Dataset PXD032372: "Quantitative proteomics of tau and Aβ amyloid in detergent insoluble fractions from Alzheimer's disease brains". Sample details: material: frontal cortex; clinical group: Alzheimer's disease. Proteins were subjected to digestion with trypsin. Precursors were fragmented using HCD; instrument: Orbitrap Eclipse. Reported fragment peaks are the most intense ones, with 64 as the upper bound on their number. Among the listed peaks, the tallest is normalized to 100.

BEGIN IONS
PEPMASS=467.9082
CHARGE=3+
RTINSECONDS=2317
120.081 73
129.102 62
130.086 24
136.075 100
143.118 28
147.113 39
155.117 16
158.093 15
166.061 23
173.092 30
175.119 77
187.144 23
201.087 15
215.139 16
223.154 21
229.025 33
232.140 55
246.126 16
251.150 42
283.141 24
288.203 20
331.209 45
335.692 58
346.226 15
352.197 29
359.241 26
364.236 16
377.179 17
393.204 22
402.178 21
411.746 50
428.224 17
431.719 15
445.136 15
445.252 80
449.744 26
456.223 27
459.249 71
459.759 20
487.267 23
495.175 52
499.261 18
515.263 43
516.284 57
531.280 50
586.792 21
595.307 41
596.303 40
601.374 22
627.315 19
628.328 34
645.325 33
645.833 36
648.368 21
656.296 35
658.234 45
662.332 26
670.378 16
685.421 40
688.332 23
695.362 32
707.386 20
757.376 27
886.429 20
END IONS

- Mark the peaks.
  - 175.119: y1 +R
- 232.140: y2 +G
- 331.209: y3 +V
- 445.252: y4 +N
- 516.284: y5 +A
- 645.325: y6 +E
- 215.139: b2 +LT
- 352.197: b3 +H
- 515.263: b4 +Y
- 757.376: b6 +IE
- 886.429: b7 +E
- 158.093: y1-NH3
- 428.224: y4-NH3
- 499.261: y5-NH3
- 627.315: y6-H2O
- 187.144: a2
- 487.267: a4
- 402.178: internal THY
- 136.075: imm(Y)

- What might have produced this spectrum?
  LTHYIEEANVGR (confidence 99%)